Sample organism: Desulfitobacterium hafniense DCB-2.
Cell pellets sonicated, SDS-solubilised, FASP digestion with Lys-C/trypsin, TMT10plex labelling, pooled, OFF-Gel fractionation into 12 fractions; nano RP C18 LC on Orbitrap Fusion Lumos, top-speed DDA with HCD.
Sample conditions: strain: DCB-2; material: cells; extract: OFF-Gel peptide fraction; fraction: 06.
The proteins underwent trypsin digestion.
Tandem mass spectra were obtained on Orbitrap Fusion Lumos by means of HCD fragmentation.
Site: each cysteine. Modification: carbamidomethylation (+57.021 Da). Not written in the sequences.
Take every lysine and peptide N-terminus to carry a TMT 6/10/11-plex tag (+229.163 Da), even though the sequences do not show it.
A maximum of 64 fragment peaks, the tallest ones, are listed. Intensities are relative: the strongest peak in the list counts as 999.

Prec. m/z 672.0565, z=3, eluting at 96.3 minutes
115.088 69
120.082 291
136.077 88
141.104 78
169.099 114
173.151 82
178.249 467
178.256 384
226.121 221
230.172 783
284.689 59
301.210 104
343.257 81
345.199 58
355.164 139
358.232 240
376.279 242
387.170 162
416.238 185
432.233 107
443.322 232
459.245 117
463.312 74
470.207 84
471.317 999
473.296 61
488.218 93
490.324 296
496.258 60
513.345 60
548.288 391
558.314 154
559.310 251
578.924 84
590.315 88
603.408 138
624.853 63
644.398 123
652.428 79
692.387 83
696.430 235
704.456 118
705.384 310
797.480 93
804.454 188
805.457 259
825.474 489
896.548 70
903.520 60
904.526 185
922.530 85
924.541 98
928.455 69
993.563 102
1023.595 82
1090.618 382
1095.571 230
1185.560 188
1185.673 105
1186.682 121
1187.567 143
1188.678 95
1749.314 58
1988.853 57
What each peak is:
230.172  tag ion
301.210  b1
355.164  internal PQE
358.232  b2
376.279  y1
387.170  internal PAW(+31.99)
443.322  a3
471.317  b3
473.296  y2-NH3
488.218  internal PAW(+31.99)T
490.324  y2
603.408  y3
696.430  b5
704.456  y4
797.480  a6
825.474  b6
896.548  a7
922.530  y5
924.541  b7
993.563  y6
1090.618  y7
Peptide: AGIPQEVPAW(+31.99)TLNK (good)
Monoisotopic mass: 2013.1301 Da; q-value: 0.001; Protein: Acetyl-CoA acetyltransferase (Dhaf_2857, B8FXG1); Position in protein: 73-86; Species: Desulfitobacterium hafniense; Measured neutral mass: 2013.148 Da; Order not shown by the fragments: P4-Q5